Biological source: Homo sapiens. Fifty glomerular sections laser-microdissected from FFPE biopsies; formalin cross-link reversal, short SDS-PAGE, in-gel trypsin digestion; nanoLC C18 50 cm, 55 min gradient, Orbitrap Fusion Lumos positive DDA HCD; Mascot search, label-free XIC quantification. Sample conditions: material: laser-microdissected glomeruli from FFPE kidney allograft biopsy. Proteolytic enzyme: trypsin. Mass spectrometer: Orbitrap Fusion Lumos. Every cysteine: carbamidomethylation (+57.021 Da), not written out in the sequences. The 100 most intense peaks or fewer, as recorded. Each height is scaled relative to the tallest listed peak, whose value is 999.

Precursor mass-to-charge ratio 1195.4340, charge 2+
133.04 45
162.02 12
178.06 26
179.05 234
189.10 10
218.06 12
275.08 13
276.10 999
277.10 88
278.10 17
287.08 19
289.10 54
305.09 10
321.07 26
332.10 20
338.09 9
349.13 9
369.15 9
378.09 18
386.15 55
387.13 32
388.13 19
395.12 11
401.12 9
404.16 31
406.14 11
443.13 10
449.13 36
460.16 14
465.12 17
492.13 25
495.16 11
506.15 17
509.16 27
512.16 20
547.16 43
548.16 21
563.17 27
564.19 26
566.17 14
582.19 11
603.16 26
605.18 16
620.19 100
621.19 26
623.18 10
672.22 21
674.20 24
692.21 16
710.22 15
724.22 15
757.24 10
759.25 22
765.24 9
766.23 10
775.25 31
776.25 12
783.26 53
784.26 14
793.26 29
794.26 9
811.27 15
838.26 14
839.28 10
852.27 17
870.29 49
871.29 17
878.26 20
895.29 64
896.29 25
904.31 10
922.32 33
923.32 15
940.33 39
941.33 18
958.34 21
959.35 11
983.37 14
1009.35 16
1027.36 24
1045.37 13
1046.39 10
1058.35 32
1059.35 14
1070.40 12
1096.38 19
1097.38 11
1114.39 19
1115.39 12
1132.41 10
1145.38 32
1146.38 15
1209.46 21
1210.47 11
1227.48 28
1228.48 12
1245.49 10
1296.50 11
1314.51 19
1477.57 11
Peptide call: TGSCCGSTFSSLSYGGGCCQPC (near certain)
PTMs: only the fixed ones
Calculated mass: 2388.8538 Da
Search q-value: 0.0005
Precursor neutral mass: 2388.853 Da
Cleavage: one end was not made by the enzyme
Stretches of unproven order: T1-C4, G6-S7
Ions assigned:
133.04 → immonium C(cam)
179.05 → y1
218.06 → CG internal
275.08 → GGC internal
276.10 → y2
277.10 → y2+i
287.08 → GSC-H2O internal
289.10 → CQ internal
305.09 → GSC internal
321.07 → CC internal
332.10 → GGGC internal
378.09 → CCG internal
386.15 → y3-H2O
387.13 → y3-NH3
388.13 → b4-H2O
404.16 → y3
406.14 → b4
449.13 → CCQ internal
465.12 → GSCC internal
506.15 → GCCQ internal
547.16 → y4-NH3
564.19 → y4
566.17 → b5
605.18 → b6-H2O
692.21 → b7-H2O
710.22 → b7
724.22 → y5
793.26 → b8-H2O
794.26 → b8-H2O+i
811.27 → b8
838.26 → y7
878.26 → y8-NH3
895.29 → y8
896.29 → y8+i
940.33 → b9-H2O
941.33 → b9-H2O+i
958.34 → b9
959.35 → b9+i
1027.36 → b10-H2O
1045.37 → b10
1058.35 → y9
1059.35 → y9+i
1114.39 → b11-H2O
1115.39 → b11-H2O+i
1132.41 → b11
1145.38 → y10
1146.38 → y10+i
1227.48 → b12-H2O
1228.48 → b12-H2O+i
1245.49 → b12
1314.51 → b13-H2O
1477.57 → b14-H2O